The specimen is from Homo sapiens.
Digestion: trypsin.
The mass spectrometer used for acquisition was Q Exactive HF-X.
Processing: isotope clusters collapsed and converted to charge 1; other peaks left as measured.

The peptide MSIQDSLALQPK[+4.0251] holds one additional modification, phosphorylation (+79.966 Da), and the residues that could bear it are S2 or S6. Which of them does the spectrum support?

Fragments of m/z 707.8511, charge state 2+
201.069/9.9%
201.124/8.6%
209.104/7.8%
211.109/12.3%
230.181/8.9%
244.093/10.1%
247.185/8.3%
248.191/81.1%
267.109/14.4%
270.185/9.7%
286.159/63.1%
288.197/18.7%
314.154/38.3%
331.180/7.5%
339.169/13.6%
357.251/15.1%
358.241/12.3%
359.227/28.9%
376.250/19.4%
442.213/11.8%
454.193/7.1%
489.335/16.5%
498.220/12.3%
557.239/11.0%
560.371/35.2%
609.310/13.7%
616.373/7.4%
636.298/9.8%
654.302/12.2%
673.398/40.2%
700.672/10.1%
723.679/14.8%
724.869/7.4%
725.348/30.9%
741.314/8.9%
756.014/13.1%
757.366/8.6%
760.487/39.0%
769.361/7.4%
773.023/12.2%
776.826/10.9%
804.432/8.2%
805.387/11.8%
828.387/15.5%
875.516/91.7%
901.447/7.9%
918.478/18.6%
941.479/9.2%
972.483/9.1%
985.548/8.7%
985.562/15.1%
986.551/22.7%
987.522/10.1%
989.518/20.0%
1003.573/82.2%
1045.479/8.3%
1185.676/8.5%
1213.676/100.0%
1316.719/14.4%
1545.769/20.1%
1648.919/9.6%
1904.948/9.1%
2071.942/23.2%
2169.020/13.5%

The position is S2, as in MS[+79.9663]IQDSLALQPK[+4.0251]. There is a fit between y_7 at 760.487, y_8 at 875.516 and y_9 at 1003.573 and S2, and none between y_7 at 760.487, y_8 at 875.516 and y_9 at 1003.573 and S6.

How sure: confident, 99%
Ions assigned: 201.069 -> b_2-H3PO4, 201.124 -> internal-SL, 230.181 -> y_2-H2O, 244.093 -> internal-QD, 248.191 -> y_2, 314.154 -> b_3-H3PO4, 358.241 -> y_3-H2O, 359.227 -> y_3-NH3, 376.250 -> y_3, 442.213 -> b_4-H3PO4, 489.335 -> y_4, 557.239 -> b_5-H3PO4, 560.371 -> y_5, 760.487 -> y_7, 828.387 -> b_8-H3PO4, 875.516 -> y_8, 941.479 -> b_9-H3PO4, 985.562 -> y_9-H2O, 986.551 -> y_9-NH3, 1003.573 -> y_9, 1185.676 -> y_11-H3PO4